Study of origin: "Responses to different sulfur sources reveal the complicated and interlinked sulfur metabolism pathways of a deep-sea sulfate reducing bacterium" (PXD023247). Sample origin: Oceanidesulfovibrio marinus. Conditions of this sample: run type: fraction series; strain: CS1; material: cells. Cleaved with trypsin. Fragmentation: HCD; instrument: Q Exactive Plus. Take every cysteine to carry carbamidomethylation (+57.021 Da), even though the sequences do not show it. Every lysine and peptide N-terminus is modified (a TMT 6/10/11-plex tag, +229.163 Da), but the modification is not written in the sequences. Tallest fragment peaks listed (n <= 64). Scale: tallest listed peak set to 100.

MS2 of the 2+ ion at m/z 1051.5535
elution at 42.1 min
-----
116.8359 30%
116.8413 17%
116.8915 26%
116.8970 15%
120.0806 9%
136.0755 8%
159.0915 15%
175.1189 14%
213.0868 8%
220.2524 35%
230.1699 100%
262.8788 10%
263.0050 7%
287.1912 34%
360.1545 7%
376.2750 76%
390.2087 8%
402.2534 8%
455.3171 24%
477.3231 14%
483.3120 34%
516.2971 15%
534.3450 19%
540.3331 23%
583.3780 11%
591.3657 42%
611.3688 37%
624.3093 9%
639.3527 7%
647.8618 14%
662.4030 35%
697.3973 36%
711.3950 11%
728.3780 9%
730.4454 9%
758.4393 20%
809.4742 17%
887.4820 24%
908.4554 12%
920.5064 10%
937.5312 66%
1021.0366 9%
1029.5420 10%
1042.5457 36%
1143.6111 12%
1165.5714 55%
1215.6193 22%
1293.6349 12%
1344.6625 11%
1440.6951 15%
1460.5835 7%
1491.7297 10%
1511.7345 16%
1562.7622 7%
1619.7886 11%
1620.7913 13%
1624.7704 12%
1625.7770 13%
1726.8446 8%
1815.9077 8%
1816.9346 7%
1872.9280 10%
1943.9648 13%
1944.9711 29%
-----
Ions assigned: 376.2750 [y1 +K] | 477.3231 [y2 +T] | 534.3450 [y3 +G] | 591.3657 [y4 +G] | 662.4030 [y5 +A] | 809.4742 [y6 +F] | 937.5312 [y7 +Q] | 1215.6193 [y9 +YD] | 1344.6625 [y10 +E] | 1491.7297 [y11 +F] | 1562.7622 [y12 +A] | 1619.7886 [y13 +G] | 1815.9077 [y15 +PV] | 908.4554 [y15^2] | 287.1912 [b1 +G] | 483.3120 [b3 +PV] | 540.3331 [b4 +G] | 611.3688 [b5 +A] | 758.4393 [b6 +F] | 887.4820 [b7 +E] | 1165.5714 [b9 +YD] | 1293.6349 [b10 +Q] | 1440.6951 [b11 +F] | 1511.7345 [b12 +A] | 1625.7770 [b14 +GG] | 920.5064 [y7-17] | 455.3171 [a3] | 583.3780 [a5] | 730.4454 [a6] | 1042.5457 [parent-18^2] | 120.0806 [Imm-F] | 136.0755 [Imm-Y] | 230.1699 [tag ion] | 1620.7913 [y13 13C]
Proposed sequence: GPVGAFEYDQFAGGTK (confidence 99%)
PTMs: only the fixed ones
Precursor error: +1.8 ppm
Bonds covered: 13 of 15
Protein match: Phosphoglycerate kinase (pgk, A0A6P1ZLI5)
Protein positions: 313-328